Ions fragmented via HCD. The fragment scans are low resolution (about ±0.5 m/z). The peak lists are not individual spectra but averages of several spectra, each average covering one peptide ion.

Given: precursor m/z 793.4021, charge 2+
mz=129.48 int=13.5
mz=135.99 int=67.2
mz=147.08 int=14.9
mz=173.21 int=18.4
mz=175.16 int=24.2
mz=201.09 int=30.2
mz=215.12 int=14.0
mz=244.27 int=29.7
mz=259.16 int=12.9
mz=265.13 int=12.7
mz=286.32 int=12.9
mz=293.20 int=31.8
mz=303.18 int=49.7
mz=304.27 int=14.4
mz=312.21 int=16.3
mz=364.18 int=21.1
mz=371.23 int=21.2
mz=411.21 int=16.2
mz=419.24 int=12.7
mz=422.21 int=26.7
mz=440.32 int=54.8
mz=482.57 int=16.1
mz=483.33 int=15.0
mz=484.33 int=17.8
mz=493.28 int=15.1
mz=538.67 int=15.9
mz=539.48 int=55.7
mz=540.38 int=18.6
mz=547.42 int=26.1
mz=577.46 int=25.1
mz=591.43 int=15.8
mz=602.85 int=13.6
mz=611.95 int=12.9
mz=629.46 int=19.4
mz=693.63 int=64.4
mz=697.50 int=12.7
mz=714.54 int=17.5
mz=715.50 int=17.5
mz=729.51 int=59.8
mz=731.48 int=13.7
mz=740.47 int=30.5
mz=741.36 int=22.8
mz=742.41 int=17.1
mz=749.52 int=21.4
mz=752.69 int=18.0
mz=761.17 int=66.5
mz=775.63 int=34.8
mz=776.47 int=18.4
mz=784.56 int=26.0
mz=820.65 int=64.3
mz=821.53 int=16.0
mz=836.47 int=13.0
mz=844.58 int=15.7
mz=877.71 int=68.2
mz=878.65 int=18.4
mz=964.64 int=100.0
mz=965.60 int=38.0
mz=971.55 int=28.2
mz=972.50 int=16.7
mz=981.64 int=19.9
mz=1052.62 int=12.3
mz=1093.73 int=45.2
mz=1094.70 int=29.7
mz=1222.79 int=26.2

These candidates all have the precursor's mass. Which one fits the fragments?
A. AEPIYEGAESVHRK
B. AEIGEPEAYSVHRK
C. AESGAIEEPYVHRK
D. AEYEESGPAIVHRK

It's D: AEYEESGPAIVHRK.

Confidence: very strong
Explained peaks: 135.99 [Y immonium] | 147.08 [y1] | 173.21 [a2] | 201.09 [b2] | 286.32 [y2-NH3] | 303.18 [y2] | 364.18 [b3] | 440.32 [y3] | 493.28 [b4] | 539.48 [y4] | 540.38 [y4 iso1] | 547.42 [y10 2+] | 611.95 [y11 2+] | 693.63 [y12 2+] | 784.56 [parent-H2O 2+] | 820.65 [y7] | 821.53 [y7 iso1] | 877.71 [y8] | 878.65 [y8 iso1] | 964.64 [y9] | 965.60 [y9 iso1] | 1093.73 [y10] | 1094.70 [y10 iso1] | 1222.79 [y11]